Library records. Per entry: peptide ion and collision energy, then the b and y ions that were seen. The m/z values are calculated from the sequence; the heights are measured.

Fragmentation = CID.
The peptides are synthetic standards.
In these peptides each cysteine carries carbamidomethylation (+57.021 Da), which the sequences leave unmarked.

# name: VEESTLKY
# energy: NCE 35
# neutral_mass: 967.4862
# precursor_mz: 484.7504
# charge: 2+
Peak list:
182.081(30) "y1"
229.118(46) "b2"
310.176(13) "y2"
358.161(10) "b3"
394.213(8) "b7 2+"
423.260(6) "y3"
445.193(2) "b4"
524.308(7) "y4"
546.241(3) "b5"
611.340(21) "y5"
659.325(33) "b6"
740.383(100) "y6"
787.420(35) "b7"
869.425(11) "y7"
$$$$

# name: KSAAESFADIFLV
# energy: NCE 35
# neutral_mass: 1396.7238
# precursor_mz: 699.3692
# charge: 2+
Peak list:
231.170(10) "y2"
358.208(3) "b4"
378.239(9) "y3"
487.251(13) "b5"
491.323(2) "y4"
510.753(12) "b10 2+"
574.283(5) "b6"
584.288(95) "b11 2+"
606.350(2) "y5"
640.830(100) "b12 2+"
677.387(5) "y6"
721.352(6) "b7"
792.389(8) "b8"
824.455(2) "y7"
907.416(9) "b9"
911.487(4) "y8"
1020.500(46) "b10"
1040.530(4) "y9"
1167.568(60) "b11"
1280.652(3) "b12"
$$$$

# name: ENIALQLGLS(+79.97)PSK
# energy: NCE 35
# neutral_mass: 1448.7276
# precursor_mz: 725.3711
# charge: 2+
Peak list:
234.145(2) "y2"
244.093(6) "b2"
331.198(19) "y3"
357.177(10) "b3"
428.214(9) "b4"
455.226(1) "y8 2+"
498.196(43) "y4"
511.768(2) "y9 2+"
541.298(13) "b5"
547.286(3) "y10 2+"
603.828(11) "y11 2+"
611.280(15) "y5"
660.850(5) "y12 2+"
668.302(100) "y6"
669.357(32) "b6"
781.386(46) "y7"
782.441(30) "b7"
839.462(6) "b8"
909.444(6) "y8"
952.546(16) "b9"
1022.528(37) "y9"
1093.565(34) "y10"
1119.545(3) "b10"
1206.649(8) "y11"
1303.629(1) "b12"
$$$$

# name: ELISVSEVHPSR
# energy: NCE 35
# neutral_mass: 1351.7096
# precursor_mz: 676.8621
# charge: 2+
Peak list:
243.134(9) "b2"
262.151(2) "y2"
356.218(4) "b3"
359.204(58) "y3"
406.206(4) "y7 2+"
443.250(3) "b4"
455.741(4) "y8 2+"
496.263(60) "y4"
499.257(24) "y9 2+"
542.318(3) "b5"
555.799(43) "y10 2+"
595.331(26) "y5"
612.341(8) "y11 2+"
629.350(2) "b6"
724.374(18) "y6"
758.393(3) "b7"
811.406(100) "y7"
857.461(5) "b8"
910.474(22) "y8"
994.520(49) "b9"
997.506(64) "y9"
1110.590(14) "y10"
1178.605(3) "b11"
$$$$